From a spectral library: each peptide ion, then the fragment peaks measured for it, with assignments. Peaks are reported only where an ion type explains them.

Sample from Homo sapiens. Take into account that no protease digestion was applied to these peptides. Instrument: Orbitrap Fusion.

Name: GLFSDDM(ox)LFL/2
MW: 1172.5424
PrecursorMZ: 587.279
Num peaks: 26
120.081 100 imm. F
132.102 17 y1
143.118 29 a2
171.113 8 b2
233.132 2 int. M(ox)L-28
235.108 3 int. FS
261.127 4 int. M(ox)L
261.159 3 y2-18
263.070 10 int. DM(ox)
279.170 15 y2
318.094 7 int. SDD
318.181 3 b3
350.135 2 int. FSD
376.154 5 int. DM(ox)L
378.097 12 int. DDM(ox)
408.196 2 int. M(ox)LF
465.129 11 int. SDDM(ox)
465.162 7 int. FSDD
491.182 2 int. DDM(ox)L
617.261 2 b6-18
718.305 6 b7-64
754.308 3 a7
764.293 8 b7-18
782.306 6 b7
831.391 6 b8-64
877.381 2 b8-18
How sure: secure, 99%

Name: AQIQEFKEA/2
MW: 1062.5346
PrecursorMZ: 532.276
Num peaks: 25
120.081 8 imm. F
172.108 6 a2
183.077 50 b2-17
200.103 100 b2
201.087 20 y2-18
313.187 7 b3
347.193 33 y3
353.182 9 int. IQE-18
371.192 27 int. IQE
387.167 7 int. QEF-18
387.203 9 int. EFK-18
405.178 13 int. QEF
405.214 18 int. EFK
494.262 23 y4
518.259 7 int. IQEF
534.257 15 int. EFKE
605.295 9 y5-18
623.304 13 y5
733.347 21 y6-18
734.337 23 y6-17
751.363 13 y6
846.437 7 y7-18
864.447 24 y7
974.494 7 b8
975.478 6 y8-17
How sure: secure, 99%

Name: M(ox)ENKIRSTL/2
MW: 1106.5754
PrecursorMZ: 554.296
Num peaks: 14
213.087 3 b2-64
249.090 6 a2
277.085 3 b2
391.129 4 b3
416.257 12 y7(2+)
459.257 6 y4-17
471.771 7 y8-18(2+)
476.283 31 y4
589.367 71 y5
717.464 45 y6
814.479 9 y7-17
831.507 100 y7
960.554 14 y8
1107.589 78 precursor
How sure: secure, 99%

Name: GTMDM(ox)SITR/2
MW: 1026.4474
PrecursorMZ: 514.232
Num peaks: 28
104.053 27 imm. M
131.081 11 a2
141.066 3 b2-18
159.076 8 b2
175.119 10 y1
219.080 3 int. MD-28
247.075 4 int. MD
259.140 8 y2-17
263.069 2 int. DM(ox)
272.107 5 b3-18
276.167 12 y2
330.112 1 int. TMD-18
348.123 2 int. TMD
387.134 4 b4-18
389.251 8 y3
394.111 2 int. MDM(ox)
435.196 1 y7(2+)
458.273 6 y4-18
476.283 34 y4
505.227 4 precursor-18(2+)
559.320 49 y5-64
605.311 2 y5-18
623.320 23 y5
674.347 100 y6-64
720.337 4 y6-18
738.346 56 y6
805.388 57 y7-64
869.386 20 y7
How sure: secure, 99%